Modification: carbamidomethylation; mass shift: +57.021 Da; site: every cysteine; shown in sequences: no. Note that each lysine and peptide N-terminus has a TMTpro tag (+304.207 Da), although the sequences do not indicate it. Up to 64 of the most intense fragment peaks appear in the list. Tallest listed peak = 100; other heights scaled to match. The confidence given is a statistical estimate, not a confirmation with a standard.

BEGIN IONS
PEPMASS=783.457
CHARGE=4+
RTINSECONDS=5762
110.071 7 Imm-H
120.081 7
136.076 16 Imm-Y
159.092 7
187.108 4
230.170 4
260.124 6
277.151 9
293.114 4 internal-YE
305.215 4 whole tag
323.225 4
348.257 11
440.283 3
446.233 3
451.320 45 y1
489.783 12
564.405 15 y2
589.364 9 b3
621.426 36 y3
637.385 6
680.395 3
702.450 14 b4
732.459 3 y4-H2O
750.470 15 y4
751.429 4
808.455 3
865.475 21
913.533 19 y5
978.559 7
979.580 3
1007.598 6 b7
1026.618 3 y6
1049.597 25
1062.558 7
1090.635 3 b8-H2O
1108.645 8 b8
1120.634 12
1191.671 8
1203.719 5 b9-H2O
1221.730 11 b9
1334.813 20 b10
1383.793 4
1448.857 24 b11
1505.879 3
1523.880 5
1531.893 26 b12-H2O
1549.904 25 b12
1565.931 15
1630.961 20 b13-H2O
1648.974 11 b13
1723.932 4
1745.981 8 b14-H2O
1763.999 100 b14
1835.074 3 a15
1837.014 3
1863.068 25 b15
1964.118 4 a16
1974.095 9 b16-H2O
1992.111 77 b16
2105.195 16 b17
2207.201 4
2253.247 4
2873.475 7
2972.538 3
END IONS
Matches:
* GQVLPAHTLLNTVDVELIYEGIK	very strong
Modified residues: only the fixed ones | Chemical formula: C131[13C]14H238N30[15N]4O41 | Bonds covered: 18 of 22 | Source protein: Acetyl-CoA carboxylase 1 (Acaca, P11497) | Residues: 657-679 | Species: Rattus norvegicus | Order not fixed by the main ion series: G1-V3, P5-H7

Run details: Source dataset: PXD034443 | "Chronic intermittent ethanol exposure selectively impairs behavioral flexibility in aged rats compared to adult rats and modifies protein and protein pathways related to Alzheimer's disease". Source organism: Rattus norvegicus. Sample details: material: hippocampus; time: aged (70 weeks old at start); tmt mix: ethanol gavage and water gavage rats; fraction: 7. The digestion used trypsin. Acquisition instrument: Q Exactive HF.